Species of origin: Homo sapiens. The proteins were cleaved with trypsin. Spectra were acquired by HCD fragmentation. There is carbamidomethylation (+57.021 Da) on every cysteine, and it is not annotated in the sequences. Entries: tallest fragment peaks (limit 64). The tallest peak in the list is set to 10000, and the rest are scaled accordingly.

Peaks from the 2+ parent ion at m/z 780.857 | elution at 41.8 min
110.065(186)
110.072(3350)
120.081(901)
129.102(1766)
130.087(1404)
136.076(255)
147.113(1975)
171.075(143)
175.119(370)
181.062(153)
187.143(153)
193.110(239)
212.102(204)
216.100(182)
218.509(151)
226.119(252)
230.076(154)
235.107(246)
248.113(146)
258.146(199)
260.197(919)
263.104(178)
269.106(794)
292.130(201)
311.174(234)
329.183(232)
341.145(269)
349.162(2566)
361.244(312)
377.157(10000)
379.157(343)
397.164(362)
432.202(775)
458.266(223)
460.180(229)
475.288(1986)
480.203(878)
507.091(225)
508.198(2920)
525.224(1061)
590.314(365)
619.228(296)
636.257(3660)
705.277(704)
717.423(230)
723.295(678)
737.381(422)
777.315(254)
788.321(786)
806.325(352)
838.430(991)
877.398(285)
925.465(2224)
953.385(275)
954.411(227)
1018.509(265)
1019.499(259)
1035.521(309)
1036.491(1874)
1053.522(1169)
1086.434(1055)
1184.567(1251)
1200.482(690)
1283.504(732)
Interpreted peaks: imm H = 110.072, imm F = 120.081, y1-18 = 129.102, y1-17 = 130.087, y1 = 147.113, a2 = 212.102, internal QS = 216.100, internal DN = 230.076, internal FD-28 = 235.107, y2 = 260.197, internal FD = 263.104, internal HM = 269.106, internal NTI-18 = 311.174, internal NTI = 329.183, a3 = 349.162, y3 = 361.244, b3 = 377.157, internal QHM = 397.164, y4-17 = 458.266, y4 = 475.288, a4 = 480.203, b4 = 508.198, internal QHMQ = 525.224, y5 = 590.314, b5-17 = 619.228, b5 = 636.257, b6-18 = 705.277, b6 = 723.295, y6 = 737.381, b7-18 = 806.325, y7 = 838.430, y8 = 925.465, b8-18 = 953.385, y9-18 = 1035.521, y9-17 = 1036.491, y9 = 1053.522, b9 = 1086.434, y10 = 1184.567, b10 = 1200.482, b11-18 = 1283.504
Best candidate: [-17.0265]-QQHMQSTFDNTIK
Probability correct: 0.99
Alternative assignments: none
Molecular formula: C66H101N19O23S
Bond coverage: 10 of 12
Residues whose order the peaks leave open: Q1-H3